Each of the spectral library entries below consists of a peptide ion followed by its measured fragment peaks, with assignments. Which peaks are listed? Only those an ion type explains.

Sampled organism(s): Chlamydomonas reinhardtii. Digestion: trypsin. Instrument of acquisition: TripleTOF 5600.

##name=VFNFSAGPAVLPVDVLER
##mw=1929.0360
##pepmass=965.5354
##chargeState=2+
Ion m/z,Abundance,Annotation
247.140,666,b2
516.309,333,y4
827.471,999,y7
940.555,666,y8
1039.599,333,y9
1110.661,333,y10
1207.708,333,y11
1264.746,666,y12
1335.763,333,y13
END
Est. probability: 99%